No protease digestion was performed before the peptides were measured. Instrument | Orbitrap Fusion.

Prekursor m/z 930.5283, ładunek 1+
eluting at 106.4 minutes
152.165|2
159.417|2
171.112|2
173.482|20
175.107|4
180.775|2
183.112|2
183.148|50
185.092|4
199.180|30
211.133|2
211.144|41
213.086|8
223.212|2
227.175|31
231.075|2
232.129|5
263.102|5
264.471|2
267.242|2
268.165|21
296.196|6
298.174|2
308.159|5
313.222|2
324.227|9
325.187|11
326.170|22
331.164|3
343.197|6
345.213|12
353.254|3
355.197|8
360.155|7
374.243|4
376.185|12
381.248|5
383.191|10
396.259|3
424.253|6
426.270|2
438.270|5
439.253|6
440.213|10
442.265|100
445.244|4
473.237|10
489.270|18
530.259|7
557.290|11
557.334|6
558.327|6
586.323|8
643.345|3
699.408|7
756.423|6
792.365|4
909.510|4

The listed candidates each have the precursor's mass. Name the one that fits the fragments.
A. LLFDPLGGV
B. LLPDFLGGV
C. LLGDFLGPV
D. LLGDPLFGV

LLFDPLGGV, option A. b and y ions matched: 11 for A, 9 for B, 1 for C and 3 for D.

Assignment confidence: 0.99
Ion assignments: 171.112 int(LG); 175.107 y2; 183.148 int(PL-CO); 185.092 int(DP-CO); 199.180 a2; 211.144 int(PL); 213.086 int(DP); 227.175 b2; 232.129 y3; 263.102 int(FD); 268.165 int(PLG); 325.187 int(PLGG); 326.170 int(DPL); 345.213 y4; 360.155 int(FDP); 374.243 b3; 376.185 int(LFD); 383.191 int(DPLG); 442.265 y5; 473.237 int(LFDP); 489.270 b4; 557.290 y6; 558.327 a5; 586.323 b5; 699.408 b6; 756.423 b7